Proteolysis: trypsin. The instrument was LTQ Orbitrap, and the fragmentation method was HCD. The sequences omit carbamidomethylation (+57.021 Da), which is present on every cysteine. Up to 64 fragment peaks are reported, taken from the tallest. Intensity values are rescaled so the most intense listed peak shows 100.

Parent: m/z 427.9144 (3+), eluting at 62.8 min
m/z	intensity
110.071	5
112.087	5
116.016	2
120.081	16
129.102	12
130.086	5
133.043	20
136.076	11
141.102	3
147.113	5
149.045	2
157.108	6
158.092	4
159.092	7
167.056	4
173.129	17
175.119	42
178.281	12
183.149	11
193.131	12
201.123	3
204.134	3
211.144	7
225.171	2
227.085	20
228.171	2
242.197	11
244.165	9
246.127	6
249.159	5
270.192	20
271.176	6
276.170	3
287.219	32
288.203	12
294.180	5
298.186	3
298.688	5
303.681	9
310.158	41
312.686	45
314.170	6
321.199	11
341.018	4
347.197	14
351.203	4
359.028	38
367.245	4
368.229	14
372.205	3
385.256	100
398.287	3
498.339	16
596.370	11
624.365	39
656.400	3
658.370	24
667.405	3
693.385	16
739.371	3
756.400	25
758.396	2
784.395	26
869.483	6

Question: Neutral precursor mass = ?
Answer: 1280.721 Da, obtained as 3 × (m/z − 1.00728).

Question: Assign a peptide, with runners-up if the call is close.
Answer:
#1 RLK(bio)CLPLR	0.90

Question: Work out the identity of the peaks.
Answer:
| m/z | ion |
|---|---|
| 112.087 | imm R-NH3 |
| 133.043 | imm C(cam) |
| 157.108 | y1-H2O+ |
| 158.092 | y1-NH3+ |
| 175.119 | y1+ |
| 183.149 | internal LP-CO |
| 193.131 | y3++ |
| 211.144 | internal LP |
| 242.197 | a2+ |
| 270.192 | b2+ |
| 271.176 | y2-NH3+ |
| 288.203 | y2+ |
| 303.681 | b3-H2O++ |
| 312.686 | b3++ |
| 367.245 | y3-H2O+ |
| 368.229 | y3-NH3+ |
| 385.256 | y3+ |
| 498.339 | y4+ |
| 596.370 | a3+ |
| 624.365 | b3+ |
| 658.370 | y5+ |
| 756.400 | a4+ |
| 784.395 | b4+ |